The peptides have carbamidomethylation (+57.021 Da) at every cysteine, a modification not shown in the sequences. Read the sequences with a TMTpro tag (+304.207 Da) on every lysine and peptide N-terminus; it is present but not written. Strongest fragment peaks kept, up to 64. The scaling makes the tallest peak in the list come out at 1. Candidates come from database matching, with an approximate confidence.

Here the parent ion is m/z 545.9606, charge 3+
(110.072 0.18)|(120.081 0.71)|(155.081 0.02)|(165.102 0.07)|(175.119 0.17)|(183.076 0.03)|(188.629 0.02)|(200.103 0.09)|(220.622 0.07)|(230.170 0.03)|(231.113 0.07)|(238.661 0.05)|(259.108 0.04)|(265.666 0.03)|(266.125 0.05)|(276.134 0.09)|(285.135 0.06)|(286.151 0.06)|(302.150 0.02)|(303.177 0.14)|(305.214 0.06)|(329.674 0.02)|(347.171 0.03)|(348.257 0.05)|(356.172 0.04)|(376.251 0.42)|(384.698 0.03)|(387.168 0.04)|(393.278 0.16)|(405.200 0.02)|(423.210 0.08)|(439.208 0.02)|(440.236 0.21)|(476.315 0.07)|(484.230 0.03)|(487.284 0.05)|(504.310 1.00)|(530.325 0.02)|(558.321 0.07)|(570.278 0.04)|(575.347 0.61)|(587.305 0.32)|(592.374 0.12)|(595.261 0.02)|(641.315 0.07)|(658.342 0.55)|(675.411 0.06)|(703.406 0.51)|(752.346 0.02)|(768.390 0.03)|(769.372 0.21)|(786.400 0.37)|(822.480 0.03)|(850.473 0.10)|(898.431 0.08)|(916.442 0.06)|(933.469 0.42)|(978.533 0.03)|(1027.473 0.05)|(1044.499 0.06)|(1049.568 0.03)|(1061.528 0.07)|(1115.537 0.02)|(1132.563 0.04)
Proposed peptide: AQAQFQAFHQR (confidence 99%)
Mods: only the fixed ones; Chemical formula: C67[13C]7H111N21[15N]2O19; Calculated monoisotopic mass: 1634.8602 Da; Precursor error: -0.1 ppm; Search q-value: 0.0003; Observed mass: 1634.860 Da; Order taken from the database: none
Assigned peaks:
110.072 → Imm-H
120.081 → Imm-F
175.119 → y1
200.103 → int QA
220.622 → y3++
266.125 → int HQ
276.134 → int QF
285.135 → int FH
286.151 → y2-NH3
303.177 → y2
305.214 → whole tag
329.674 → y5++
347.171 → int AQF
348.257 → a1
356.172 → int AFH
376.251 → b1
423.210 → y3-NH3
440.236 → y3
476.315 → a2
484.230 → int QAFH
487.284 → b2-NH3
504.310 → b2
558.321 → b3-NH3
570.278 → y4-NH3
575.347 → b3
587.305 → y4
641.315 → y5-NH3
658.342 → y5
675.411 → a4
703.406 → b4
769.372 → y6-NH3
786.400 → y6
822.480 → a5
850.473 → b5
916.442 → y7-NH3
933.469 → y7
978.533 → b6
1044.499 → y8-NH3
1049.568 → b7
1061.528 → y8
1115.537 → y9-NH3
1132.563 → y9

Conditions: Taxon: Python bivittatus. Conditions of this sample: material: heart ventricle tissue; mixed: pooled feeding timepoints (TMT multiplex). Digestion was done with trypsin. Spectra were acquired on Q Exactive HF-X. These are deconvoluted peaks, so an ion of higher charge, the precursor included, can appear at its 1+ m/z.